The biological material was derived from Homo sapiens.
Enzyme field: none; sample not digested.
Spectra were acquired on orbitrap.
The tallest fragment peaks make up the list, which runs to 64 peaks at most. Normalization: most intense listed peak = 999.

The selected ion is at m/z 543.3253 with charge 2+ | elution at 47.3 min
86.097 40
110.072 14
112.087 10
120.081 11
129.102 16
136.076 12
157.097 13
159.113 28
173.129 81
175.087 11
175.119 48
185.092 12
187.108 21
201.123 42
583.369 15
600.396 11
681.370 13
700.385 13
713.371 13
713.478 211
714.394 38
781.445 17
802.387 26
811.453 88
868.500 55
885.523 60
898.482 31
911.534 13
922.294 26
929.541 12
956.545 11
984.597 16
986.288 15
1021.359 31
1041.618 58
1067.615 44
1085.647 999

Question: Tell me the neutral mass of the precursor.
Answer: The expression (m/z − 1.00728) × 2 evaluates to 1084.636 Da.

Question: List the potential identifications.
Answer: TVGDLGIVRR - high

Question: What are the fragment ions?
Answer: y1 at 175.119, y5 at 600.396, y6 at 713.478, y8 at 885.523, y9 at 984.597, b2 at 201.123, b9 at 911.534, y5-NH3 at 583.369, y8-NH3 at 868.500, a2 at 173.129, precursor at 1085.647, imm L/I at 86.097, imm R-NH3 at 112.087

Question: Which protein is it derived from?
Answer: Probable splicing factor YJU2B (YJU2B, P13994), residues 289 to 298.

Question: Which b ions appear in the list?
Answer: b2 and b9.